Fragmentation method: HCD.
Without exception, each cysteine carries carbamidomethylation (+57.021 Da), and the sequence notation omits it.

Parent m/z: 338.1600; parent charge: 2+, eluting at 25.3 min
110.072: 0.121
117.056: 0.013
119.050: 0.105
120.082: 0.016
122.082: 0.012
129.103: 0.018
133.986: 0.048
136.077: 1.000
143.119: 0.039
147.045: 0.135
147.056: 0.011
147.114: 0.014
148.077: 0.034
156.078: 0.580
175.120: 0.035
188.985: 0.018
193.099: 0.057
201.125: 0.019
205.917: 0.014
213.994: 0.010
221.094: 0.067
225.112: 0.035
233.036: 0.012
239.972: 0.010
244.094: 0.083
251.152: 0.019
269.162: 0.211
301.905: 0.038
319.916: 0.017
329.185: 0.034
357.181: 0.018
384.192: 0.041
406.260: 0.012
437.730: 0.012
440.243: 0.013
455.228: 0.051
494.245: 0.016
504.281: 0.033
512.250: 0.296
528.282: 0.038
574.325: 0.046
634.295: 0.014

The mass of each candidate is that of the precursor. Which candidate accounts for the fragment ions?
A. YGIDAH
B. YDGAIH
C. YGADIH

Answer: C, YGADIH.

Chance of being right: 0.99
What each peak is: 156.078 y(1)+; 269.162 y(2)+; 384.192 y(3)+; 455.228 y(4)+; 512.250 y(5)+; 221.094 b(2)+; 251.152 y(2)-H2O+; 193.099 a(2)+; 244.094 internal-GAD; 357.181 internal-GADI; 110.072 imm(H); 136.077 imm(Y)